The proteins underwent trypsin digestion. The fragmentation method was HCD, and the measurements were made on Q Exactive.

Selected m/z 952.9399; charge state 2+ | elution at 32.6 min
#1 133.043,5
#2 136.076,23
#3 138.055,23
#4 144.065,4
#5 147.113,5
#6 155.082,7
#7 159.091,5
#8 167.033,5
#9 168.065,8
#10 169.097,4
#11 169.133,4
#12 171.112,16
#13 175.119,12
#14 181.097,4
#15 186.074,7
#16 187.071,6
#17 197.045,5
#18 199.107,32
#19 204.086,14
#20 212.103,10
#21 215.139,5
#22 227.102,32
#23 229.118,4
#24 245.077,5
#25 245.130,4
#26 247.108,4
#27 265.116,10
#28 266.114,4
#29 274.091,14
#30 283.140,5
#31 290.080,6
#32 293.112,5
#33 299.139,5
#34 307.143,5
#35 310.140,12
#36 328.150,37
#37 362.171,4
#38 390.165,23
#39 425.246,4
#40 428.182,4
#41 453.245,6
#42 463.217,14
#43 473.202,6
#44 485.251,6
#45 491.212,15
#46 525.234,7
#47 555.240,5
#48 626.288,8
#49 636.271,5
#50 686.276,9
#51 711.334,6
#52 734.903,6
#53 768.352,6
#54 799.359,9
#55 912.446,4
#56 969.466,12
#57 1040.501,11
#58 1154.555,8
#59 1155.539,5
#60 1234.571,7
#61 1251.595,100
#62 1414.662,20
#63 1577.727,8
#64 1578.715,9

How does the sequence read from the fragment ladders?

The precursor sits at m/z 952.9399 with charge 2+, so the neutral mass is 1903.865 Da.

y ladder as read from the C-terminus, with water plus a proton (19.018) as the base:
y1 175.119: +156.101 = R
y? 555.240: +380.121 = a gap that this step does not resolve
y? 686.276: +131.036 = M
y? 799.359: +113.083 = L/I
y? 912.446: +113.087 = L/I
y? 969.466: +57.020 = G
y? 1040.501: +71.035 = A
y? 1154.555: +114.054 = N
y? 1251.595: +97.040 = P
y? 1414.662: +163.067 = Y
y? 1577.727: +163.065 = Y
From the last y ion up to MH+: 327.15 = a gap that this step does not resolve

The b ladder begins at 1.007 (a proton) and is read from the N-terminus:
b2 199.107: +198.100 = a mass that would fit P + T
b3 328.150: +129.043 = E
b4 491.212: +163.062 = Y

These singly charged ions give only part of the sequence: [198.100 Da]EYYPNAGLLM[380.121 Da]R. L is written for L/I.

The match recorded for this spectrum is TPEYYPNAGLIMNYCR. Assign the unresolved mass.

The gap of 198.100 is TP, calculated 198.100.
The gap of 380.121 is NYC, calculated 380.115.
Total: 1903.860 Da calculated, 1903.865 Da from the precursor.

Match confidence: near certain, 99%
Peak identities: 136.076: imm. Y, 171.112: a2, 175.119: y1, 181.097: b2-H2O, 199.107: b2, 212.103: int(PN), 227.102: int(PE), 245.130: int(IM), 265.116: int(EY-CO), 283.140: int(PNA), 293.112: int(EY), 310.140: b3-H2O, 328.150: b3, 390.165: int(PEY), 453.245: int(PNAGL), 463.217: a4, 473.202: b4-H2O, 491.212: b4, 555.240: y4, 636.271: b5-H2O, 686.276: y5, 799.359: y6, 912.446: y7, 969.466: y8, 1040.501: y9, 1154.555: y10, 1234.571: y11-NH3, 1251.595: y11, 1414.662: y12, 1577.727: y13